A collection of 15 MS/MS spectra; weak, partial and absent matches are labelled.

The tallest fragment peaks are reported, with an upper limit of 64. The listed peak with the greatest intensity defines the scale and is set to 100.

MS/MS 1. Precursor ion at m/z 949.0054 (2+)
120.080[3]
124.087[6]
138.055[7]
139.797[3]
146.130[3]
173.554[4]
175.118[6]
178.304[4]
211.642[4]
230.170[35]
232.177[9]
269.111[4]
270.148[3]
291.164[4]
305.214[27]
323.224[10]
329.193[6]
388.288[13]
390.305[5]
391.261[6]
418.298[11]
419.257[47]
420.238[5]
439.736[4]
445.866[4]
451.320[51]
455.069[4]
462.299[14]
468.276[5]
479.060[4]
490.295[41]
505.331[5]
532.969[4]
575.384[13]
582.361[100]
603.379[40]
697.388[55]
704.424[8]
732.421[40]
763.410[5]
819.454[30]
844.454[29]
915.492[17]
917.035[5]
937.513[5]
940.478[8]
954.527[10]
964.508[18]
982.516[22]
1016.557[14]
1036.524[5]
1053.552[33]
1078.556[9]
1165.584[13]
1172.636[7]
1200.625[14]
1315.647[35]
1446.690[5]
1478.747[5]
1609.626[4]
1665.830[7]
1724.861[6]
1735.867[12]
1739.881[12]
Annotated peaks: imm(F) (120.08); intact tag (305.21); a1 (391.26); b1 (419.26); y1 (451.32); a2 (462.30); b2 (490.30); a3 (575.38); y2 (582.36); b3 (603.38); y3 (697.39); a4 (704.42); b4 (732.42); b5 (819.45); y4 (844.45); y5 (915.49); a6 (954.53); b6-H2O (964.51); b6 (982.52); b7-NH3 (1036.52); b7 (1053.55); y6 (1078.56); y7 (1165.58); b8 (1200.63); b9 (1315.65); b10 (1446.69); y10 (1478.75)
Peptide call: [+304.2071]-NALESYAFN[+0.9840]MK[+304.2071] (99%)
Mass error: +0.7 ppm
Cleavages seen: 10 of 10

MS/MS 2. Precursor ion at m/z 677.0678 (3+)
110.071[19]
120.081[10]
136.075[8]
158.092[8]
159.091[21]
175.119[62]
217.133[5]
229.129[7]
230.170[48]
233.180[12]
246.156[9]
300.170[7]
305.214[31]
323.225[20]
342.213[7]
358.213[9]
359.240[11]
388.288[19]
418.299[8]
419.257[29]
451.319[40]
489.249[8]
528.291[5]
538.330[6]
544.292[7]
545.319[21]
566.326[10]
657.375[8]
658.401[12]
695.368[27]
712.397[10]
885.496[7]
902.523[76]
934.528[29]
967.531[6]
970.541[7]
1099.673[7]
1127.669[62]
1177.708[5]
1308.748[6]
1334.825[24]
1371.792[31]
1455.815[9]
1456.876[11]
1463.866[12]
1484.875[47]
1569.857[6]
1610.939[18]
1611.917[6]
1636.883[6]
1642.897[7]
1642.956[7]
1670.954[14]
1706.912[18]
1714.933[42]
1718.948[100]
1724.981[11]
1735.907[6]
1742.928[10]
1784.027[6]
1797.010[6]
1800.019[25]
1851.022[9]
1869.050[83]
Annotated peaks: imm(F) (120.08); y1-NH3 (158.09); imm(W) (159.09); y1 (175.12); y2-NH3 (229.13); y2 (246.16); internal LW (300.17); intact tag (305.21); y3-NH3 (342.21); internal PFL (358.21); y3 (359.24); b1 (419.26); y4-NH3 (528.29); a2 (538.33); internal PFLW (544.29); y4 (545.32); b2 (566.33); internal PFLWL (657.38); y5 (658.40); b3 (695.37); y7-NH3 (885.50); y7 (902.52); a4 (1099.67); b4 (1127.67); y8 (1334.83); b6 (1371.79); a7 (1456.88); y9 (1463.87); b7 (1484.88); y10 (1610.94); a8 (1642.96); b8 (1670.95); b9 (1784.03)
Peptide call: [+304.2071]-NFEK[+304.2071]PFLWLAR (99%)
Mass error: +0.5 ppm
Cleavages seen: 9 of 10
Protein match: GTP-binding nuclear protein Ran (Ran, P62827)
Position in protein: 156-166

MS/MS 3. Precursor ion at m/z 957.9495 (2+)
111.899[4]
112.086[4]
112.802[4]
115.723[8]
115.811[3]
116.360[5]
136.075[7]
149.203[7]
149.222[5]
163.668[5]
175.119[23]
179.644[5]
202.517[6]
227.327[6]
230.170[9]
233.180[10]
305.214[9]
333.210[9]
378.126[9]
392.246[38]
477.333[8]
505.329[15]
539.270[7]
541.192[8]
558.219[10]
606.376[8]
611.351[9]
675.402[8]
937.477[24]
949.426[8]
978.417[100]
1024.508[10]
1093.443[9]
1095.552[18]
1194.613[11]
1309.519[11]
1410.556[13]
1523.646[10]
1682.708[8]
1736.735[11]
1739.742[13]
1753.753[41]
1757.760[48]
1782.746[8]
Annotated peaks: imm(R-NH3) (112.09); imm(Y) (136.08); y1 (175.12); intact tag (305.21); y3-NH3 (378.13); b1 (392.25); a2 (477.33); b2 (505.33); y4-NH3 (541.19); y4 (558.22); b3 (606.38); b4-H2O (675.40); b6 (937.48); p-NH3++ (949.43); y8 (978.42); b7 (1024.51); y9 (1093.44); b8 (1095.55); b9 (1194.61); y11 (1309.52); y12 (1410.56); y13 (1523.65)
Peptide call: [+304.2071]-SLTSEDSAVYYC[+45.9877]AR (90%)

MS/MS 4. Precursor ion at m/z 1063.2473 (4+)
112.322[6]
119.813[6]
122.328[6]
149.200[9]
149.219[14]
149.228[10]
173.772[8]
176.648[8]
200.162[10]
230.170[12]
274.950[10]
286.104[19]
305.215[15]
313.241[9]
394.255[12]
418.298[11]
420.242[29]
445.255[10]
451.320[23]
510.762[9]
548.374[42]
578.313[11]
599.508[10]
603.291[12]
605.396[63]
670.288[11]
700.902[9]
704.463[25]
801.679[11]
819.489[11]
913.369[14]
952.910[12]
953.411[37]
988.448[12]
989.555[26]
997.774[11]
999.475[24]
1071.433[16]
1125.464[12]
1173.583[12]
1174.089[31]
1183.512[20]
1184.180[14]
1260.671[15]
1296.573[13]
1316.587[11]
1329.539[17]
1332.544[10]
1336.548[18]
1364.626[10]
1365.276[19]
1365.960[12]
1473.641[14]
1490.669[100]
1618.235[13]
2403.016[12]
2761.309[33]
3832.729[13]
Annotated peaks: internal P[+15.9949]GD (286.10); intact tag (305.22); b1 (420.24); y1 (451.32); y2 (548.37); b3 (578.31); b9++ (603.29); y3 (605.40); y4 (704.46); b21+++ (801.68); y5 (819.49); b16++ (952.91); y7 (989.56); y21++ (1173.58); y21++ M+1 (1174.09); y10 (1260.67); b12-NH3 (1473.64); b12 (1490.67); b21 (2403.02)
Peptide call: [+304.2071]-DGTP[+15.9949]GRDGEP[+15.9949]GDP[+15.9949]GEDGRP[+15.9949]GDTGPQGFP[+15.9949]GTP[+15.9949]GDVGPK[+304.2071] (35%); or other (65%)

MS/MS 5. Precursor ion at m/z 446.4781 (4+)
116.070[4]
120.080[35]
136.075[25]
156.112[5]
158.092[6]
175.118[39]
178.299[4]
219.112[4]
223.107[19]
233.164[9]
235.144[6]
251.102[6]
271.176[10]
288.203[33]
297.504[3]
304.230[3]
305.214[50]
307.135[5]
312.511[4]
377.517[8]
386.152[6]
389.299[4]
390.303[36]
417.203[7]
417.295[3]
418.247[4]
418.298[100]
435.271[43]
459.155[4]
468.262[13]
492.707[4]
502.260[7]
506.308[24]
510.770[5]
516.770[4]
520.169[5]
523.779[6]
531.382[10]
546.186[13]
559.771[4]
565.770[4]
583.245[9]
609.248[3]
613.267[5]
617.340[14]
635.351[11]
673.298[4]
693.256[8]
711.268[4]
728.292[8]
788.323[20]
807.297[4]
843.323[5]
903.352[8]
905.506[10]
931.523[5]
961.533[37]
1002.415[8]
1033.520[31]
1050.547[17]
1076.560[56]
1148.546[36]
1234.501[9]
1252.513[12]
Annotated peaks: imm(F) (120.08); imm(Y) (136.08); y1-NH3 (158.09); y1 (175.12); internal AF (219.11); internal SY-CO (223.11); internal SY (251.10); y2-NH3 (271.18); y2 (288.20); intact tag (305.21); y6-NH3++ (386.15); a1 (390.30); y3-NH3 (418.25); b1 (418.30); y3 (435.27); y8-H2O++ (492.71); y4 (506.31); b2 (531.38); y9++ (583.25); y5-H2O (617.34); y5 (635.35); y6 (788.32); y7 (903.35); y8 (1002.42); b7 (1148.55); y10-H2O (1234.50); y10 (1252.51)
Peptide call: [+304.2071]-LLSYVDDEAFIR with a calcium ion in place of two protons (+37.947 Da); the site is not settled (90%)

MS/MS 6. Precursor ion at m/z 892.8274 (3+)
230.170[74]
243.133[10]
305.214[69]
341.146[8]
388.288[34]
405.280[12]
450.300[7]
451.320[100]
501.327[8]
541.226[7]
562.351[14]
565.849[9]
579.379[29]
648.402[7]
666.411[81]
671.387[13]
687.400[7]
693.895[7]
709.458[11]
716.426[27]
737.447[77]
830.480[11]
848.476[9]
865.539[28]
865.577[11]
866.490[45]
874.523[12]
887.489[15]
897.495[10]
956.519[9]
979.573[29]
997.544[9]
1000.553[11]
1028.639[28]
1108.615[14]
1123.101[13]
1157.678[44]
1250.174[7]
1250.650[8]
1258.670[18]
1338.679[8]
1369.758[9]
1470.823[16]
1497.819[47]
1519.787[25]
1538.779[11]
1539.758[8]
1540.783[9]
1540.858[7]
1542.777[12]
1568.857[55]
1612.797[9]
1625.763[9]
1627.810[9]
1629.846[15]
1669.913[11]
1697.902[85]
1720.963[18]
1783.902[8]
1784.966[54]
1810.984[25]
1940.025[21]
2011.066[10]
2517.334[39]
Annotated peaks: internal EL (243.13); intact tag (305.21); internal E[-18.0106]TQ (341.15); a1 (405.28); y1 (451.32); y2-NH3 (562.35); y2 (579.38); y3-H2O (648.40); y3 (666.41); y4 (737.45); y5-H2O (848.48); b2 (865.58); y5 (866.49); y6 (979.57); b3 (1028.64); y7 (1108.62); b4 (1157.68); b6 (1369.76); b7 (1497.82); y11 (1519.79); a8 (1540.86); b8 (1568.86); a9 (1669.91); b9 (1697.90); b10 (1810.98); b11 (1940.03); b12 (2011.07)
Peptide call: [+304.2071]-QK[+304.2071]YEE[-18.0106]TQAELEASQK[+304.2071] (55%); or [+304.2071]-QK[+304.2071]YEET[-18.0106]QAELEASQK[+304.2071] (30%); or other (15%)
Localization is not certain.
Protein match: Myosin-4 (Myh4, Q5SX39)
Position in protein: 1462-1476

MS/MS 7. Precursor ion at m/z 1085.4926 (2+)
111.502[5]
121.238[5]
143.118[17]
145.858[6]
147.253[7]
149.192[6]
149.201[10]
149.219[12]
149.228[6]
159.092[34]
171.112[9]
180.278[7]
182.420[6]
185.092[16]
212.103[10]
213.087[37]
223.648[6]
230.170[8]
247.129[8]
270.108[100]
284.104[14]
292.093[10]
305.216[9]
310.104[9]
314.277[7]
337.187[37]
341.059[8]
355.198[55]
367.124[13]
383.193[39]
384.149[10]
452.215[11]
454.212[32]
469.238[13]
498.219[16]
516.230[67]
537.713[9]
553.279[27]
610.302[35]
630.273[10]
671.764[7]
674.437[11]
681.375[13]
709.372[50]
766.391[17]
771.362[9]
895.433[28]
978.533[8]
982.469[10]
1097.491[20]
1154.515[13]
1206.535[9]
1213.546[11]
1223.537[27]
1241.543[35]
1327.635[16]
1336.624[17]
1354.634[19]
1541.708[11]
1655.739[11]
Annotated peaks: internal GI-CO (143.12); imm(W) (159.09); internal GI (171.11); internal PD-CO (185.09); internal NP (212.10); internal PD (213.09); y2 (247.13); internal PDG (270.11); intact tag (305.22); internal PDGI (383.19); internal NPDG (384.15); b1 (454.21); y5-H2O (498.22); y5 (516.23); b2 (553.28); b3 (610.30); y6 (630.27); a4 (681.38); b4 (709.37); b5 (766.39); b6 (895.43); b7 (982.47); b8 (1097.49); b9 (1154.52); a10 (1213.55); b10-H2O (1223.54); b10 (1241.54); b11-H2O (1336.62); b11 (1354.63)
Peptide call: [+304.2071]-C[+45.9877]VGVGESDGSIWNPDGID (90%)
Protein match: Glutamate dehydrogenase 1, mitochondrial (Glud1, P26443)
Position in protein: 327-344

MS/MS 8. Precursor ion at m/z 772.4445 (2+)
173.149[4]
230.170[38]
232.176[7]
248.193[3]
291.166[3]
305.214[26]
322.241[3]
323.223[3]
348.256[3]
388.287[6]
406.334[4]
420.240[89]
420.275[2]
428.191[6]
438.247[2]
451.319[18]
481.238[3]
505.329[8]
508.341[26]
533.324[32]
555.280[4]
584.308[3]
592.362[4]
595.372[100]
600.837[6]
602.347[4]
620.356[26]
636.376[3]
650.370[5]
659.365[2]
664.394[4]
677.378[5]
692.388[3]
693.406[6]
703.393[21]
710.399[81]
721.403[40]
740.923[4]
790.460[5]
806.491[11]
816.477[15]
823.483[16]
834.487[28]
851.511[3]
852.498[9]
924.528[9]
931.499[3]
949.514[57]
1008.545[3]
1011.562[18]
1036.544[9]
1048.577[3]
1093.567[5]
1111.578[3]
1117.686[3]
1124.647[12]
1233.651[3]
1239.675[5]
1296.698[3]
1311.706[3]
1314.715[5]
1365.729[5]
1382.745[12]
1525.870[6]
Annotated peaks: intact tag (305.21); b1 (420.24); y1 (451.32); a2 (505.33); y2 (508.34); b2 (533.32); a3 (592.36); y3 (595.37); b3-H2O (602.35); b3 (620.36); y4-H2O (692.39); a4 (693.41); b4-H2O (703.39); y4 (710.40); b4 (721.40); a5 (806.49); b5-H2O (816.48); y5 (823.48); b5 (834.49); y6 (924.53); b6-H2O (931.50); b6 (949.51); a7 (1008.55); y7 (1011.56); b7 (1036.54); b8 (1093.57); y8 (1124.65)
Peptide call: [+304.2071]-DISTLN[+0.9840]SGK[+304.2071] (99%)
Mass error: -0.4 ppm
Cleavages seen: 8 of 8
Protein match: Dolichyl-diphosphooligosaccharide--protein glycosyltransferase subunit 1 (Rpn1, Q91YQ5)
Position in protein: 509-517

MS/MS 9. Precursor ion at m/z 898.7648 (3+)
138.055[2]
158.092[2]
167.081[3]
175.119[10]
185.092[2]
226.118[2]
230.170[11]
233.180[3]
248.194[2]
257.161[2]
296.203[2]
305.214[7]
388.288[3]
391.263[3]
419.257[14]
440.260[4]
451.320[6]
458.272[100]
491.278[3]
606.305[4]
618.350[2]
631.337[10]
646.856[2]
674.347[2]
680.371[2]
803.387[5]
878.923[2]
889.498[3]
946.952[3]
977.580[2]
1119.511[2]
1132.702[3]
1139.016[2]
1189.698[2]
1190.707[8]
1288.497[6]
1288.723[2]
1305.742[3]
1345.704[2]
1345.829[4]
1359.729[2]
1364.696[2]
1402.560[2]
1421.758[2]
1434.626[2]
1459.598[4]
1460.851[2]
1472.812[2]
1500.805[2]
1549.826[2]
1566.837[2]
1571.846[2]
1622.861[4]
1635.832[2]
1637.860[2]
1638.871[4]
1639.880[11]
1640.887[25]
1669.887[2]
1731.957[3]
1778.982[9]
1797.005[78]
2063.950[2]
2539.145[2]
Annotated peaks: y1-NH3 (158.09); internal PS-H2O (167.08); y1 (175.12); internal PS (185.09); y2-NH3 (257.16); intact tag (305.21); a1 (391.26); b1 (419.26); y4-H2O (440.26); y4 (458.27); b6++ (618.35); b3 (631.34); b7++ (646.86); y6 (674.35); b5 (803.39); b10++ (878.92); y10-NH3 (1288.50); y12 (1459.60); y15 (2063.95)
Peptide call: [+304.2071]-NPDGDK[+304.2071]GPW[+31.9898]C[+45.9877]YTTDPSVR (40%); or other (60%)

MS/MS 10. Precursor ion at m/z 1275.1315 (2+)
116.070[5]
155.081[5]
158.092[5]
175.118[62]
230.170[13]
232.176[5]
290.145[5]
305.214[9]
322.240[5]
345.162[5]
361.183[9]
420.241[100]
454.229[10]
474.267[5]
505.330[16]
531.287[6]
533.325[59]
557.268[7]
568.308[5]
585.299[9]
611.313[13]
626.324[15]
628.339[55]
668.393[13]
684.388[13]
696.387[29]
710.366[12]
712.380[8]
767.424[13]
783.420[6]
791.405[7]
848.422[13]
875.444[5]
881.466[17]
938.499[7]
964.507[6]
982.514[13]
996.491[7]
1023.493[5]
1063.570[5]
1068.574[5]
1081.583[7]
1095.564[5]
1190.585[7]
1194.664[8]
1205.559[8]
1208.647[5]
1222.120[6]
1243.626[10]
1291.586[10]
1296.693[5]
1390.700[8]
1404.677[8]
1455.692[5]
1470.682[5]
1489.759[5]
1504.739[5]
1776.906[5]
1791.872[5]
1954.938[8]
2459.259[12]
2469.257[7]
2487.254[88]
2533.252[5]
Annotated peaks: internal PG (155.08); y1-NH3 (158.09); y1 (175.12); y2 (290.15); intact tag (305.21); y3 (361.18); b1 (420.24); internal PGIAD (454.23); y4 (474.27); a2 (505.33); y5 (531.29); b2 (533.33); y6-NH3 (611.31); y6 (628.34); a3 (668.39); b3 (696.39); b4 (767.42); y7 (791.41); b5 (881.47); b6 (996.49); b7 (1095.56); y12-CH4SO (1190.59); b8 (1208.65); y14-CH4SO (1390.70); y15-CH4SO (1489.76)
Peptide call: [+304.2071]-DLYANN[+0.9840]VLSGGTTM[+15.9949]YPGIADR (98%)
Mass error: +1.7 ppm
Cleavages seen: 15 of 20

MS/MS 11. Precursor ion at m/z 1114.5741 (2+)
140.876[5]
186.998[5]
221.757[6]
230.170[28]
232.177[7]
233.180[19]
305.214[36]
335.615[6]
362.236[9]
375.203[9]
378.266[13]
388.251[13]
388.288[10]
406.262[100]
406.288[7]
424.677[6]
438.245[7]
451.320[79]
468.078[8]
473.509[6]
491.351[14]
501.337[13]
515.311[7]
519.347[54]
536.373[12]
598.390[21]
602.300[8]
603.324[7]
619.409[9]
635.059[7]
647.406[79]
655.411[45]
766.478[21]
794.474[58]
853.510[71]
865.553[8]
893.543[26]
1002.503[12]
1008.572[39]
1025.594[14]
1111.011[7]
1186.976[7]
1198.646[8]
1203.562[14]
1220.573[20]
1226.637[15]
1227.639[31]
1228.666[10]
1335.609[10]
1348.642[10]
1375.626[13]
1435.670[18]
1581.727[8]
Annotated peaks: intact tag (305.21); internal QFV (375.20); a1 (378.27); b1 (406.26); y1 (451.32); a2 (491.35); b2-H2O (501.34); b2 (519.35); y2 (598.39); a3 (619.41); b3 (647.41); y3 (655.41); a4 (766.48); b4 (794.47); y5 (853.51); a5 (865.55); b5 (893.54); y6 (1002.50); b6 (1008.57); a7 (1198.65); y7 (1220.57); b7 (1226.64); y8 (1335.61); b8 (1375.63)
Peptide call: [+304.2071]-TIQFVDW[+31.9898]C[+45.9877]PTGFK[+304.2071] (40%); or other (60%)

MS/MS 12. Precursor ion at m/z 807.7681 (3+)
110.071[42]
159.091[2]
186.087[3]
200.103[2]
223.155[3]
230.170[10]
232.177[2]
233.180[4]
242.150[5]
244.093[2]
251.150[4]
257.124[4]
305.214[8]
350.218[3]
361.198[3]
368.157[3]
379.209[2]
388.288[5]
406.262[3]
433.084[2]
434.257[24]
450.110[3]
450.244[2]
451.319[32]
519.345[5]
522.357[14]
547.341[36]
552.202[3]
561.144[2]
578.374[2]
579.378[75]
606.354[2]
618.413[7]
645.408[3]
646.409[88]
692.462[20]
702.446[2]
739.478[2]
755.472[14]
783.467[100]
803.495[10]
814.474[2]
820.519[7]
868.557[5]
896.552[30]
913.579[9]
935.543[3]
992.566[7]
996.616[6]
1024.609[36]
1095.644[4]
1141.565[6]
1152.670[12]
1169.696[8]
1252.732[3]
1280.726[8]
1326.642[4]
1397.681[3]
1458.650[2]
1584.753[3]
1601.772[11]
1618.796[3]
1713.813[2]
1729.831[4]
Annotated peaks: imm(H) (110.07); internal GQ (186.09); internal QA (200.10); internal HI-CO (223.16); internal IQ (242.15); internal N[+0.9840]Q (244.09); internal HI (251.15); internal QAG (257.12); intact tag (305.21); internal IVH (350.22); internal HIQ (379.21); a1 (406.26); b1 (434.26); internal QC[+45.9877]GN[+0.9840] (450.11); internal HIQA (450.24); y1 (451.32); a2 (519.35); y2 (522.36); b2 (547.34); y3 (579.38); a3 (618.41); b3 (646.41); y4 (692.46); a4 (755.47); b4 (783.47); y5-NH3 (803.50); y5 (820.52); a5 (868.56); b5 (896.55); y6 (935.54); y7 (992.57); a6 (996.62); b6 (1024.61); b7 (1095.64); y8 (1141.57); b8 (1152.67); a9 (1252.73); b9 (1280.73); y10 (1326.64); y11 (1397.68); b12-NH3 (1584.75); b12 (1601.77); b13 (1729.83)
Peptide call: [+304.2071]-EIVHIQAGQC[+45.9877]GN[+0.9840]QIGAK[+304.2071] (45%); or [+304.2071]-EIVHLQAGQC[+45.9877]GN[+0.9840]QIGAK[+304.2071] (45%)
The sequence fits with Ile and with Leu.

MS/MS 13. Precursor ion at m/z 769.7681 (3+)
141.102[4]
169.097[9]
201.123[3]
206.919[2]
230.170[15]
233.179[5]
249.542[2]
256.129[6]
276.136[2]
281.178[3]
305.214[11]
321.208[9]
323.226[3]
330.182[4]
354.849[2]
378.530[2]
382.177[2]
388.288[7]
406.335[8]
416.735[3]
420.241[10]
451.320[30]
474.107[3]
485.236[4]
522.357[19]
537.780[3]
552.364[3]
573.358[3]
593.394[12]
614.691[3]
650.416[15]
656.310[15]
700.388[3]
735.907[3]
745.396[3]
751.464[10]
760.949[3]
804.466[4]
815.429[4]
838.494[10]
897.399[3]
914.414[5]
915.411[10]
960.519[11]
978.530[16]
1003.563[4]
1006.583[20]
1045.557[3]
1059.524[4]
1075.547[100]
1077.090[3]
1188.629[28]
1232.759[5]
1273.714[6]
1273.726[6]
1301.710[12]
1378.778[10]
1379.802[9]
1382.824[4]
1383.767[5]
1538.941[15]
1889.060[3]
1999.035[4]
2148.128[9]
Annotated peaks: internal PA-CO (141.10); internal PA (169.10); internal PAS (256.13); intact tag (305.21); b6++ (416.74); b1 (420.24); y1 (451.32); internal PASTGA (485.24); y2 (522.36); y3 (593.39); y4 (650.42); y5 (751.46); b6-NH3 (815.43); y6 (838.49); b7 (960.52); y8 (1006.58); b8 (1075.55); b9 (1188.63); y10 (1232.76); a10 (1273.71); b10 (1301.71)
Peptide call: [+304.2071]-DGRGAAQN[+0.9840]IIPASTGAAK[+304.2071] (99%)
Mass error: -0.6 ppm
Cleavages seen: 12 of 17

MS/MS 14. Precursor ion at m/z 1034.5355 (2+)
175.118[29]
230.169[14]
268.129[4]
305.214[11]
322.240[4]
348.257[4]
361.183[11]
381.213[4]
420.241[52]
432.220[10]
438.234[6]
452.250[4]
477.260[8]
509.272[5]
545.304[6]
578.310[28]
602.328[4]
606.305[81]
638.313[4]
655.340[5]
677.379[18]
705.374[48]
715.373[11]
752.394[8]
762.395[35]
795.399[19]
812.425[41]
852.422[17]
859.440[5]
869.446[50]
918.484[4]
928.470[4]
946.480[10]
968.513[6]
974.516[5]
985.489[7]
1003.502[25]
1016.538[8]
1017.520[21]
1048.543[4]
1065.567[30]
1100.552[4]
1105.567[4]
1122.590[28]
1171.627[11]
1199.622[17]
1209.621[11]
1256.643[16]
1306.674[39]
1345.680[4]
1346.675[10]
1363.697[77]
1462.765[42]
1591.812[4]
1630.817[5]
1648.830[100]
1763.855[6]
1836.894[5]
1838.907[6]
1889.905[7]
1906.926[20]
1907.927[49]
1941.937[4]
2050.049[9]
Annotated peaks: y1 (175.12); internal GPP[+15.9949] (268.13); intact tag (305.21); y3 (361.18); internal PP[+15.9949]GL (381.21); b1 (420.24); y4 (432.22); internal PSGPV (438.23); internal PP[+15.9949]GLA (452.25); b2 (477.26); internal PP[+15.9949]GLAG (509.27); y5 (545.30); a3 (578.31); y6 (602.33); b3 (606.31); a4 (677.38); b4 (705.37); y7 (715.37); b5 (762.40); y8-NH3 (795.40); y8 (812.43); y9-NH3 (852.42); b6 (859.44); y9 (869.45); a7 (918.48); b7-H2O (928.47); b7 (946.48); y10 (968.51); b8-H2O (985.49); b8 (1003.50); y11-NH3 (1048.54); y11 (1065.57); b9 (1100.55); y12-NH3 (1105.57); y12 (1122.59); a10 (1171.63); b10 (1199.62); y13 (1209.62); b11 (1256.64); y14 (1306.67); y15-H2O (1345.68); y15-NH3 (1346.68); y15 (1363.70); y16 (1462.77); y17 (1591.81); y18-H2O (1630.82); y18 (1648.83)
Peptide call: [+304.2071]-DGEVGPSGPVGPP[+15.9949]GLAGER (90%)
Mass error: +0.3 ppm
Cleavages seen: 17 of 18
Protein match: Collagen alpha-2(V) chain (Col5a2, Q3U962)
Position in protein: 645-663

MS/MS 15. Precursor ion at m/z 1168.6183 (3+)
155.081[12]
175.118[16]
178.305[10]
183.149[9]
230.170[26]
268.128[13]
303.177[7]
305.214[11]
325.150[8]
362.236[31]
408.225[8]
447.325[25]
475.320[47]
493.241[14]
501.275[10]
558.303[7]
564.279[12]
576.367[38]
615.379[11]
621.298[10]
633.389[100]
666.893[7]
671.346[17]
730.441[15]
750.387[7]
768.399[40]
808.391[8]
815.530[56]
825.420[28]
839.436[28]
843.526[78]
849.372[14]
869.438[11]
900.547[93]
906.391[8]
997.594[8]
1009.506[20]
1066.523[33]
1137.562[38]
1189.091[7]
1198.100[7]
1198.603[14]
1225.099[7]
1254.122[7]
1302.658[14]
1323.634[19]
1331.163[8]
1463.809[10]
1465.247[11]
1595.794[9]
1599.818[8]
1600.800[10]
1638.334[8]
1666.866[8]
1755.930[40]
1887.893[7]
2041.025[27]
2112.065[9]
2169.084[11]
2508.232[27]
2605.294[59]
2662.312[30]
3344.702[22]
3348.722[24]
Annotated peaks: internal GP (155.08); y1 (175.12); internal GPP[+15.9949] (268.13); y3 (303.18); intact tag (305.21); internal GPP[+15.9949]G (325.15); b1 (362.24); a2 (447.33); b2 (475.32); internal PP[+15.9949]GPAG (493.24); y5 (501.28); y6 (558.30); b3 (576.37); b4-H2O (615.38); b4 (633.39); y7 (671.35); b5 (730.44); y8-H2O (750.39); y8 (768.40); y9-NH3 (808.39); a6 (815.53); y9 (825.42); b6 (843.53); b7 (900.55); b8 (997.59); y11 (1009.51); y12 (1066.52); y13 (1137.56); y24-NH3++ (1189.09); y25++ (1254.12); y26++ (1302.66); y15 (1323.63); y27++ (1331.16); b14 (1463.81); y16 (1755.93); y19 (2041.03); y20 (2112.07); y21 (2169.08)
Peptide call: [+304.2071]-GLTGPIGPP[+15.9949]GPAGAP[+15.9949]GDK[+304.2071]GEAGPSGPP[+15.9949]GPTGAR (70%); or other (30%)

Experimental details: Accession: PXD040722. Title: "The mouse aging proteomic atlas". Species sampled: Mus musculus. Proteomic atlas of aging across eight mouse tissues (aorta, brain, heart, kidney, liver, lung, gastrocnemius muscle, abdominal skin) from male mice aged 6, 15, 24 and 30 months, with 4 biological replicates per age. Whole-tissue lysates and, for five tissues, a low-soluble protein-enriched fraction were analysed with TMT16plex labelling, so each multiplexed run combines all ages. Proteins were proteolysed with trypsin. Acquisition instrument: Orbitrap Fusion Lumos.